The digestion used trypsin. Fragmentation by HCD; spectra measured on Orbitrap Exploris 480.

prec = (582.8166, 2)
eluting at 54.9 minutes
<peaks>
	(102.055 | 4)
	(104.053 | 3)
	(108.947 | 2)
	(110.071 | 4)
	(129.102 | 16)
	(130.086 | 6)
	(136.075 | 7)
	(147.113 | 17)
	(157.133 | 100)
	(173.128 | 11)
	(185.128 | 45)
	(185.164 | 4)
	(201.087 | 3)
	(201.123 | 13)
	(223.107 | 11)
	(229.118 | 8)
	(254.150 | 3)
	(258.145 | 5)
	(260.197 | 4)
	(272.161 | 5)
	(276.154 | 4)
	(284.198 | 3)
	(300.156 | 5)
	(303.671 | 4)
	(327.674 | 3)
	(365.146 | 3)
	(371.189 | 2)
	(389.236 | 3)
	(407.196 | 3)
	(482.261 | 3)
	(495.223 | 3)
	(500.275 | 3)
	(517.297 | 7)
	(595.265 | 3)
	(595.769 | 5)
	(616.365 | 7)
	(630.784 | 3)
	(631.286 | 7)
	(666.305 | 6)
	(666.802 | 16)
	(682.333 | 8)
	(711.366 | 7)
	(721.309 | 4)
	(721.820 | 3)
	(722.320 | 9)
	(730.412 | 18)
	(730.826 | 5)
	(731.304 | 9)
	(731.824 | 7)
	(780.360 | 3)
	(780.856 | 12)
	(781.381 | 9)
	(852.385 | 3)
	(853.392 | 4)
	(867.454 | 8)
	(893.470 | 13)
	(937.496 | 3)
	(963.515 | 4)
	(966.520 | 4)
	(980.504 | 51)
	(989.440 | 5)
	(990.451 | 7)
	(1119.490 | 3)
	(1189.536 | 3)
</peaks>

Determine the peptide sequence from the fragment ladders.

The precursor m/z of 582.8166 at charge 2+ translates to a neutral mass of 1163.619 Da.

y series from the C-terminal end, starting value H2O + H+ (19.018):
y1 147.113: +128.095 = K
y2 260.197: +113.084 = L/I
y3 389.236: +129.039 = E
y4 517.297: +128.061 = Q
y5 616.365: +99.068 = V
y6 730.412: +114.047 = N
y7 893.470: +163.058 = Y
y8 980.504: +87.034 = S
Step from the final y ion to the whole peptide (MH+): 184.12 = a gap that could be A + L/I

b ions: N-terminus first, starting mass one proton (1.007):
b2 185.128: +184.121 = a gap that could be A + L/I
b3 272.161: +87.033 = S

Together the steps give [184.121 Da]SYNVQELK, with each open stretch written as its mass. Leu and Ile weigh the same, so both are written L.

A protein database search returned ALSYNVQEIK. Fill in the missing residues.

Gap 184.121 -> AL (184.121)
The whole peptide comes to 1163.619 Da, against 1163.619 measured.

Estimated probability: 0.99
Peak assignments: 102.055 = immonium E, 129.102 = y1-H2O, 130.086 = y1-NH3, 136.075 = immonium Y, 147.113 = y1, 157.133 = a2, 185.128 = b2, 254.150 = b3-H2O, 260.197 = y2, 272.161 = b3, 365.146 = internal-SYN, 389.236 = y3, 500.275 = y4-NH3, 517.297 = y4, 616.365 = y5, 730.412 = y6, 893.470 = y7, 980.504 = y8
Likely co-fragmented peptide: SLVHNMVVGVSEGYKK, 3+, precursor 582.98. Ions: 201.123 = b2, 682.333 = b6, 711.366 = y6, 867.454 = y8, 937.496 = b9, 966.520 = y9